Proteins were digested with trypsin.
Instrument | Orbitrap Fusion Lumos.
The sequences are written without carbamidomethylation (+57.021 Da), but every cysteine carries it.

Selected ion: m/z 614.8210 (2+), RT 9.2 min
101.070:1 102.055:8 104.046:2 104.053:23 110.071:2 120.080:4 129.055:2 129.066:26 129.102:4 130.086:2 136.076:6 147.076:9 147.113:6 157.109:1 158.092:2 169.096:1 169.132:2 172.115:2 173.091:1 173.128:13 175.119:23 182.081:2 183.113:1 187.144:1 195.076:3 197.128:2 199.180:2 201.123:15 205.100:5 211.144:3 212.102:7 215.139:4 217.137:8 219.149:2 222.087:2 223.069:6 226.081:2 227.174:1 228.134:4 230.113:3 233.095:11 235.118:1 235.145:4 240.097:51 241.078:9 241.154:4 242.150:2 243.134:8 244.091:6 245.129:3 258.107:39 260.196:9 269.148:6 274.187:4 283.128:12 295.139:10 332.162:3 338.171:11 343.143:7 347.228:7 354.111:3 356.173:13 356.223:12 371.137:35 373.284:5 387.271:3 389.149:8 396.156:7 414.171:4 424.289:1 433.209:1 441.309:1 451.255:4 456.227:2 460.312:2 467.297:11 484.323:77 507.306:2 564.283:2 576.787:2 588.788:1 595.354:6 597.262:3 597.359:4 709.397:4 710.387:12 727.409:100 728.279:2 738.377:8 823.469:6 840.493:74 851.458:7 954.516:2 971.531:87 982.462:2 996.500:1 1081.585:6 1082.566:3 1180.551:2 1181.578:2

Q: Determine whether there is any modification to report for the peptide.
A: Modifications to report: none.

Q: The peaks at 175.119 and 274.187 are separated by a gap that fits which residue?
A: A residue mass of 99.068, that of valine (V), matches the observed gap of 99.068.

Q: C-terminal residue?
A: It is arginine (R).

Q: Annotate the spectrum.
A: [(175.119, "y1 +R"), (274.187, "y2 +V"), (387.271, "y3 +L"), (484.323, "y4 +P"), (727.409, "y6 +NE"), (840.493, "y7 +L"), (971.531, "y8 +M"), (258.107, "b2 +EQ"), (389.149, "b3 +M"), (157.109, "y1-H2O"), (158.092, "y1-NH3"), (467.297, "y4-NH3"), (595.354, "y5-H2O"), (709.397, "y6-H2O"), (710.387, "y6-NH3"), (823.469, "y7-NH3"), (1081.585, "y9-H2O"), (1082.566, "y9-NH3"), (240.097, "b2-H2O"), (241.078, "b2-NH3"), (371.137, "b3-H2O"), (102.055, "a1"), (230.113, "a2"), (211.144, "int(PL)"), (217.137, "int(ML-CO)"), (226.081, "int(NE-H2O)"), (228.134, "int(LN)"), (244.091, "int(NE)"), (245.129, "int(ML)"), (101.070, "imm(Q)"), (104.053, "imm(M)")]

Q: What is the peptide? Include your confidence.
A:
1) EQMLNEPLVR	99%

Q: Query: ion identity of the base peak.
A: You are looking at y6 at m/z 727.409, which corresponds to the last 6 residues (NEPLVR), charge 1+.

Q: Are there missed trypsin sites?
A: No, none.

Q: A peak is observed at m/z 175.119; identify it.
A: The peak at m/z 175.119 belongs to y1, i.e. the last residue (R), charge 1+.

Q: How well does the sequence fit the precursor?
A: The calculated m/z equals 614.8214; accordingly, the error equals -0.6 ppm.